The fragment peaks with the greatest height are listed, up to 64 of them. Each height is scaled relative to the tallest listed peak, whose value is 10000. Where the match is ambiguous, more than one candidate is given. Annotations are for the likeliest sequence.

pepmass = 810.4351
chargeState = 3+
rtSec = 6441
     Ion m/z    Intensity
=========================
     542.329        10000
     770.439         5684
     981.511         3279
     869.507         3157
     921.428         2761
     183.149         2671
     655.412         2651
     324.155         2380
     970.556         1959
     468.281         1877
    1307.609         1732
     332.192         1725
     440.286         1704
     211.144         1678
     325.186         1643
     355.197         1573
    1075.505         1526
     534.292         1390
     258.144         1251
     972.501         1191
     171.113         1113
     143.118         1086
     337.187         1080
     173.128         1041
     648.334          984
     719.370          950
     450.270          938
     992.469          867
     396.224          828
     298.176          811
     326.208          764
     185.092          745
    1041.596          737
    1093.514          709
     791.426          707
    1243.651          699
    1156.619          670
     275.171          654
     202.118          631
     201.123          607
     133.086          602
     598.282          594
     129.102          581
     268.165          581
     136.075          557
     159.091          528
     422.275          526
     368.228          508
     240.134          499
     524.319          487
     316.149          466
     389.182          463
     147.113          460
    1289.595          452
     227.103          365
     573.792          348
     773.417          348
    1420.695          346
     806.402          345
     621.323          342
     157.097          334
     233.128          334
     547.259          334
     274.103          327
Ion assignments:
147.113  y1 +K
275.171  y3 +GA
332.192  y4 +G
542.329  y6 +PL
655.412  y7 +I
770.439  y8 +D
869.507  y9 +V
970.556  y10 +T
1041.596  y11 +A
1156.619  y12 +D
1243.651  y13 +S
981.511  y20++
171.113  b2 +GL
258.144  b3 +S
355.197  b4 +P
468.281  b5 +L
791.426  b8 +PPE
129.102  y1-H2O
201.123  y2-NH3
972.501  y20-H2O++
240.134  b3-H2O
337.187  b4-H2O
450.270  b5-H2O
773.417  b8-H2O
143.118  a2
440.286  a5
157.097  int SP-CO
183.149  int PL-CO
185.092  int SP
211.144  int PL
227.103  int PE
268.165  int PLG
274.103  int ASD
298.176  int LSP
316.149  int TVD
324.155  int PPE
325.186  int PLN
396.224  int PLNA
534.292  int PLPPE
598.282  int PLNASD
648.334  int PPEPLN
Shortlist:
- GLSPLPPEPLNASDATVDIPLGGAK (confident, 99%)
Chemical formula: C108H177N27O36 | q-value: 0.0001 | Organism: Marchantia polymorpha | Residues the ladder does not order: G1-L2, P6-E8, P9-A12, P20-L21, G23-A24

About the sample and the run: The biological material was derived from Marchantia polymorpha. Digestion protease: trypsin. Instrument: Orbitrap Exploris 480; fragmentation: HCD.